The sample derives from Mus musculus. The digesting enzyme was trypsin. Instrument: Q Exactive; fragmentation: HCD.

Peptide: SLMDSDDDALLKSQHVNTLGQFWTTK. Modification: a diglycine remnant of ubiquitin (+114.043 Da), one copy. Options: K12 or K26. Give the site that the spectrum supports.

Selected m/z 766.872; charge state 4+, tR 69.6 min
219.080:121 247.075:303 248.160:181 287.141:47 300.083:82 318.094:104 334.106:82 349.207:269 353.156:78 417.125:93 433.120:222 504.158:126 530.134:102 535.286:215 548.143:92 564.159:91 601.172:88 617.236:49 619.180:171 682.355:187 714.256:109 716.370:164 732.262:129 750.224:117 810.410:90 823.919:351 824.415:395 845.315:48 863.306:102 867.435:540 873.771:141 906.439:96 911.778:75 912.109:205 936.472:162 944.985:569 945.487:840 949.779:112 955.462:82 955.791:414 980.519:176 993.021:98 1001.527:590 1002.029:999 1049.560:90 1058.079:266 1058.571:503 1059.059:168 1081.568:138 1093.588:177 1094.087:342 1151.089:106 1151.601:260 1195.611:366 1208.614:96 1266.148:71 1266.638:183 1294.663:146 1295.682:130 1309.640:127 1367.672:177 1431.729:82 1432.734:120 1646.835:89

Compatible with y3 at 349.207, y14^2+ at 823.919 and y7 at 867.435: K12. Not compatible: K26. The modification lies on K12, hence SLMDSDDDALLK[GG]SQHVNTLGQFWTTK.

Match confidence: almost certain, 99%
Ions assigned:
219.080	internal MD-CO
247.075	internal MD
248.160	y2
300.083	internal DSD-H2O
318.094	internal DSD
334.106	internal MDS
349.207	y3
353.156	internal SQH
417.125	internal DDDA
433.120	internal DSDD
535.286	y4
682.355	y5
716.370	y12^2+
810.410	y6
823.919	y14^2+
824.415	y14^2+ iso1
867.435	y7
911.778	y23^3+
912.109	y23^3+ iso1
936.472	y15-NH3^2+
944.985	y15^2+
945.487	y15^2+ iso1
955.462	y24^3+
980.519	y8
993.021	y16-NH3^2+
1001.527	y16^2+
1002.029	y16^2+ iso1
1049.560	y17-NH3^2+
1058.079	y17^2+
1081.568	y9
1093.588	y18^2+
1094.087	y18^2+ iso1
1151.089	y19^2+
1195.611	y10
1208.614	y20^2+
1294.663	y11
1309.640	y22^2+
1431.729	y12
1432.734	y12 iso1
1646.835	y14